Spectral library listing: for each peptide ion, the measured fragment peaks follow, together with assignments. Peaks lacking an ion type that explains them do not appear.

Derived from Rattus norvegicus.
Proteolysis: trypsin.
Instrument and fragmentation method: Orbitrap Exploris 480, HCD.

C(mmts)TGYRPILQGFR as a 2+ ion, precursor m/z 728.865
120.081 <26.1%> = Imm-F
136.076 <100.0%> = Imm-Y
158.092 <13.0%> = y1-NH3
175.119 <45.3%> = y1
223.056 <9.5%> = a2
251.051 <8.8%> = b2
290.064 <11.3%> = b3-H2O
305.160 <7.1%> = y2-NH3
362.181 <13.1%> = y3-NH3
599.247 <8.3%> = a5
603.843 <7.7%> = y10^2
620.350 <8.0%> = y5
627.232 <25.4%> = b5
719.859 <37.2%> = prec-H2O^2
720.355 <48.9%> = prec-NH3^2
830.488 <92.8%> = y7
837.376 <11.2%> = b7
950.453 <14.7%> = b8
969.555 <13.6%> = y8-NH3
1078.529 <21.7%> = b9
1135.540 <13.5%> = b10
1189.648 <18.1%> = y10-NH3
1254.616 <18.4%> = a11
1282.607 <19.2%> = b11
ID confidence: 99%

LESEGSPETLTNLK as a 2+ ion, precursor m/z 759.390
129.102 <3.4%> = y1-H2O
130.086 <2.7%> = y1-NH3
147.113 <7.6%> = y1
189.087 <7.7%> = int ES-CO
199.071 <4.5%> = int ES-H2O
215.139 <50.4%> = a2
217.082 <17.4%> = int ES
243.134 <51.3%> = b2
256.093 <3.3%> = int SEG-H2O
260.196 <3.6%> = y2
274.103 <9.2%> = int SEG
312.155 <7.0%> = b3-H2O
330.166 <12.6%> = b3
361.135 <7.6%> = int SEGS
374.240 <6.4%> = y3
441.193 <5.2%> = b4-H2O
458.260 <14.3%> = y8^2
459.204 <2.5%> = b4
475.288 <15.2%> = y4
498.217 <2.3%> = b5-H2O
501.780 <2.5%> = y9^2
521.286 <2.7%> = y10-H2O^2
585.250 <6.6%> = b6-H2O
588.372 <6.7%> = y5
603.263 <3.8%> = b6
629.322 <6.7%> = y12-H2O^2
638.325 <4.2%> = y12^2
656.325 <2.3%> = int PETLTN
689.419 <11.3%> = y6
818.462 <4.3%> = y7
897.505 <3.8%> = y8-H2O
898.491 <4.6%> = y8-NH3
915.514 <100.0%> = y8
1002.547 <17.9%> = y9
1041.567 <3.4%> = y10-H2O
1059.568 <51.2%> = y10
1170.598 <3.3%> = y11-H2O
1188.611 <15.1%> = y11
1257.638 <6.4%> = y12-H2O
1275.643 <53.9%> = y12
1404.682 <4.1%> = y13
ID confidence: 99%

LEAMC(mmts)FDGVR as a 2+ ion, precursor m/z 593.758
120.081 <24.9%> = Imm-F
129.102 <6.5%> = int GV-CO
157.096 <3.7%> = int GV
175.090 <7.0%> = int AM-CO
175.119 <17.0%> = y1
203.085 <3.1%> = int AM
215.139 <67.4%> = a2
243.134 <66.0%> = b2
314.170 <25.2%> = b3
331.209 <28.8%> = y3
446.237 <7.2%> = y4
742.300 <49.4%> = y6
873.338 <34.2%> = y7
944.377 <100.0%> = y8
1055.406 <4.8%> = y9-H2O
1073.413 <20.0%> = y9
ID confidence: 99%

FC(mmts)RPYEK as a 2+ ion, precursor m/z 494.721
120.081 <47.3%> = Imm-F
129.102 <100.0%> = y1-H2O
130.087 <27.0%> = y1-NH3
136.075 <10.0%> = Imm-Y
147.113 <43.6%> = y1
258.144 <23.9%> = y2-H2O
269.077 <4.6%> = a2
453.174 <8.3%> = b3
485.715 <11.9%> = prec-H2O^2
685.290 <8.4%> = a5
713.288 <12.9%> = b5
814.337 <15.1%> = a6
841.369 <13.3%> = y6
842.334 <28.0%> = b6
ID confidence: 95%